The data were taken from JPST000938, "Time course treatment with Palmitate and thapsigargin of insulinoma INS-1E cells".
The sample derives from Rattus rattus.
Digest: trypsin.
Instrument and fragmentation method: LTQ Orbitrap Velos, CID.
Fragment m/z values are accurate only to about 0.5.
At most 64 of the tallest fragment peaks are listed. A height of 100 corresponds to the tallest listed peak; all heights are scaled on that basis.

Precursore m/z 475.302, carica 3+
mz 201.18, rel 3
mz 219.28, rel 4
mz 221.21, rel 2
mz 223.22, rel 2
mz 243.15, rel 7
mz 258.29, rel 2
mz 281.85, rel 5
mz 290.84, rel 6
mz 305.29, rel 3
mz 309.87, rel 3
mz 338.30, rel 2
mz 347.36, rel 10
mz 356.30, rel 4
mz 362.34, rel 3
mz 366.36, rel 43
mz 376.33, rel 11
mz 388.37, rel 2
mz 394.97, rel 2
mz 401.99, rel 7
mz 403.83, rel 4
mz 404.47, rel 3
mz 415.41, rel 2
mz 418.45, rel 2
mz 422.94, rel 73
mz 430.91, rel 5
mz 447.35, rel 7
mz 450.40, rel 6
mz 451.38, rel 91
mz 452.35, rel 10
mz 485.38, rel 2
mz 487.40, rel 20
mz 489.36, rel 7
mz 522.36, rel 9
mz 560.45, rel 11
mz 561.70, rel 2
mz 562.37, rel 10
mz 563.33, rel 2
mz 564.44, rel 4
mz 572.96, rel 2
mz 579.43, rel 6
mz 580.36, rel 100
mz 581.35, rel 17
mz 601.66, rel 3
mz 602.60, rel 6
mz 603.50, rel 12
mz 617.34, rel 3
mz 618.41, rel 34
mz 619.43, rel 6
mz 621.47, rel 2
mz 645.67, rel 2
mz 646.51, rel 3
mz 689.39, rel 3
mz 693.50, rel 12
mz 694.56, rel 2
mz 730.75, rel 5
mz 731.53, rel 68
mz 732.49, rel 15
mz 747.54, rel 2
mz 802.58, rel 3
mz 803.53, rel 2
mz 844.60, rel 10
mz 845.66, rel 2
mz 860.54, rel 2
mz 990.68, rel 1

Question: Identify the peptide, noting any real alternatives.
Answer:
* [iTRAQ8plex]-AIELLEK[iTRAQ8plex] | 85%
* [iTRAQ8plex]-ALELLEK[iTRAQ8plex] | 10%

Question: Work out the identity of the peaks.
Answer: {"y2(2+)": 290.84, "y3(2+)": 347.36, "b4(2+)": 366.36, "b1": 376.33, "y4(2+)": 403.83, "b5(2+)": 422.94, "y1": 451.38, "y1+i": 452.35, "b6(2+)": 487.40, "b2": 489.36, "y2-18": 562.37, "y2": 580.36, "y2+i": 581.35, "b3": 618.41, "b3+i": 619.43, "y3": 693.50, "y3+i": 694.56, "b4": 731.53, "b4+i": 732.49, "b5": 844.60, "b5+i": 845.66}